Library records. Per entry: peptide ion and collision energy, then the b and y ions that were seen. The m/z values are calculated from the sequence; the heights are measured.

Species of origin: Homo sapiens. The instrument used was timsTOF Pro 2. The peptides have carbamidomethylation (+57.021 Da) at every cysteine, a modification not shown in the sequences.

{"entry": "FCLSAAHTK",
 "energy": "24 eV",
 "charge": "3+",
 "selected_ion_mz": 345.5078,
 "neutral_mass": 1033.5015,
 "peakList": [[385.2194,73,"y3"],[456.2565,100,"y4"],[508.2224,52,"b4"],[527.2936,75,"y5"],[614.3256,87,"y6"]]}

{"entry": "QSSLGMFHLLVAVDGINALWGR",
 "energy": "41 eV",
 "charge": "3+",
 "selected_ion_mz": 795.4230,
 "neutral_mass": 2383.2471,
 "peakList": [[416.2140,36,"b4"],[418.2197,52,"y3"],[473.2354,39,"b5"],[501.2473,41,"b9(2+)"],[531.3038,35,"y4"],[602.3409,25,"y5"],[642.8421,100,"b12(2+)"],[692.3763,20,"b13(2+)"],[692.3908,38,"y13(2+)"],[716.3839,37,"y6"],[751.3444,20,"b7"],[778.4005,33,"b15(2+)"],[817.4623,4,"y15(2+)"],[829.4679,25,"y7"],[886.4894,32,"y8"],[888.4033,26,"b8"],[956.5167,29,"y17(2+)"],[1001.4873,24,"b9"],[1001.5163,75,"y9"],[1041.5695,34,"y19(2+)"],[1077.0642,34,"b20(2+)"],[1085.0854,21,"y20(2+)"],[1100.5847,8,"y10"],[1114.5714,48,"b10"],[1171.6218,19,"y11"],[1270.6903,25,"y12"]]}

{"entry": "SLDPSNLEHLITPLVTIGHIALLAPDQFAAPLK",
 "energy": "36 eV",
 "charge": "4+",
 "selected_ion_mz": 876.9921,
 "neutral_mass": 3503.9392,
 "peakList": [[316.1503,100,"b3"],[493.7689,53,"y9(2+)"],[889.4778,14,"y8"],[986.5306,18,"y9"],[1057.5676,24,"y10"],[1111.6127,42,"b21(2+)"],[1320.6794,17,"b12"]]}

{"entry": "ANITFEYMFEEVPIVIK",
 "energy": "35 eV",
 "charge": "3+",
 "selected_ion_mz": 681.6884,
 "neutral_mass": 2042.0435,
 "peakList": [[260.1969,17,"y2"],[359.2653,23,"y3"],[400.2191,24,"b4"],[547.2875,22,"b5"],[569.4021,100,"y5"],[668.4705,16,"y6"],[676.3301,23,"b6"],[797.5131,30,"y7"],[839.3934,46,"b7"],[926.5557,29,"y8"],[970.4339,25,"b8"],[1073.6241,18,"y9"],[1117.5023,19,"b9"],[1204.6646,23,"y10"],[1246.5449,19,"b10"]]}

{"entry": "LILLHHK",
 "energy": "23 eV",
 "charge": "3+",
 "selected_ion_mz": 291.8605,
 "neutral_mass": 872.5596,
 "peakList": [[284.1717,99,"y2"],[324.2030,70,"y5(2+)"],[364.2343,77,"b6(2+)"],[421.2306,93,"y3"],[534.3147,100,"y4"],[647.3987,79,"y5"]]}

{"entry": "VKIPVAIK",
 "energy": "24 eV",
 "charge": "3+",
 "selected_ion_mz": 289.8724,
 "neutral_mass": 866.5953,
 "peakList": [[228.1707,40,"b2"],[260.1969,99,"y2"],[331.2340,31,"y3"],[341.2547,67,"b3"],[430.3024,100,"y4"],[438.3075,12,"b4"],[527.3552,47,"y5"]]}

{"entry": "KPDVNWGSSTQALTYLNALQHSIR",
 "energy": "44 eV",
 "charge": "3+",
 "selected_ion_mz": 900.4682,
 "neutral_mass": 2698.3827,
 "peakList": [[288.2030,36,"y2"],[341.1819,49,"b3"],[375.2350,33,"y3"],[377.2219,48,"y6(2+)"],[412.7405,69,"y7(2+)"],[440.2504,32,"b4"],[469.7620,100,"y8(2+)"],[512.2939,26,"y4"],[526.3040,24,"y9(2+)"],[536.7565,92,"b10(2+)"],[554.2933,54,"b5"],[600.7858,63,"b11(2+)"],[607.8356,52,"y10(2+)"],[636.3044,75,"b12(2+)"],[640.3525,63,"y5"],[658.3595,25,"y11(2+)"],[692.8464,42,"b13(2+)"],[714.9016,27,"y12(2+)"],[740.3726,19,"b6"],[743.3702,43,"b14(2+)"],[750.4201,40,"y13(2+)"],[753.4366,85,"y6"],[797.3940,21,"b7"],[814.4494,44,"y14(2+)"],[824.4737,70,"y7"],[824.9019,43,"b15(2+)"],[881.4440,27,"b16(2+)"],[884.4261,43,"b8"],[938.4654,25,"b17(2+)"],[938.5167,48,"y8"],[952.0052,29,"y17(2+)"],[971.4581,24,"b9"],[973.9839,43,"b18(2+)"],[980.5160,42,"y18(2+)"],[1030.5260,26,"b19(2+)"],[1051.6007,74,"y9"],[1072.5059,44,"b10"],[1073.5557,30,"y19(2+)"],[1094.5553,16,"b20(2+)"],[1130.5771,50,"y20(2+)"],[1163.0847,33,"b21(2+)"],[1180.1113,29,"y21(2+)"],[1200.5643,14,"b11"],[1206.6007,36,"b22(2+)"],[1214.6641,35,"y10"],[1271.6014,9,"b12"],[1286.1511,52,"y23(2+)"],[1315.7117,21,"y11"],[1384.6855,25,"b13"],[1499.8329,10,"y13"]]}

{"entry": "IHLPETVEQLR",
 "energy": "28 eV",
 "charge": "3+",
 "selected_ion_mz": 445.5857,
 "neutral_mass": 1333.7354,
 "peakList": [[251.1503,53,"b2"],[364.2343,100,"b3"],[416.2616,38,"y3"],[545.3042,77,"y4"],[590.3297,35,"b5"],[644.3726,6,"y5"],[691.3774,66,"b6"],[745.4203,30,"y6"],[919.4883,32,"b8"]]}